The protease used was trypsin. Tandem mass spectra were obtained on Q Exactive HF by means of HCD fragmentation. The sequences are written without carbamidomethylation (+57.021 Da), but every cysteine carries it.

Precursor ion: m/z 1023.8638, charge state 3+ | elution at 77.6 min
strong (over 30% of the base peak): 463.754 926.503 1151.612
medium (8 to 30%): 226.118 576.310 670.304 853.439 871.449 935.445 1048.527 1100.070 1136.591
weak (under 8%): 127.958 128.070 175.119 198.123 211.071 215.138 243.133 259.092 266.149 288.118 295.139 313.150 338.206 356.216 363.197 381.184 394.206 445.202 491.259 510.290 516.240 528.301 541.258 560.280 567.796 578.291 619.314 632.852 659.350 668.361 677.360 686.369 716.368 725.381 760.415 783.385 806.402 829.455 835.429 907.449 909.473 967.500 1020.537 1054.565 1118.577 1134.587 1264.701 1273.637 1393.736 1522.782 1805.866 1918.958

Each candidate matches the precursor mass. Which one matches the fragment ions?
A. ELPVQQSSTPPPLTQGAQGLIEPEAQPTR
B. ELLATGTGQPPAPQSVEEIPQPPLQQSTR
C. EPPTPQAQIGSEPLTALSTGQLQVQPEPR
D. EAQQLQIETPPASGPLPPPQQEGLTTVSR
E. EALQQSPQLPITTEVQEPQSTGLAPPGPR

B. How many b and y ions does each candidate match? 2 for A, 23 for B, 8 for C, 2 for D and 1 for E.

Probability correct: 0.99
Marked peaks: y1 +R at 175.12, y3 +ST at 363.20, y4 +Q at 491.26, y5 +Q at 619.31, y7 +PL at 829.46, y8 +P at 926.50, y8++ at 463.75, y9 +Q at 1054.57, y10 +P at 1151.61, y10++ at 576.31, y11 +I at 1264.70, y11++ at 632.85, y12 +E at 1393.74, y13 +E at 1522.78, y17++ at 967.50, y20++ +PPA at 1100.07, b2 +EL at 243.13, b3 +L at 356.22, b5 +AT at 528.30, b7 +GT at 686.37, b9 +GQ at 871.45, b12 +PPA at 1136.59, b19 at 1918.96, y8-NH3 at 909.47, y10-NH3 at 1134.59, y10-NH3++ at 567.80, b3-H2O at 338.21, b5-H2O at 510.29, b7-H2O at 668.36, b8-H2O at 725.38, b9-H2O at 853.44, b11-NH3 at 1048.53, b12-H2O at 1118.58, a2 at 215.14, QP-CO internal at 198.12, QP internal at 226.12, EE internal at 259.09, PPA internal at 266.15, PQS-H2O internal at 295.14, PQS internal at 313.15, QPPA internal at 394.21, QQST internal at 445.20, PQSVE internal at 541.26, PPAPQS internal at 578.29, PQSVEE internal at 670.30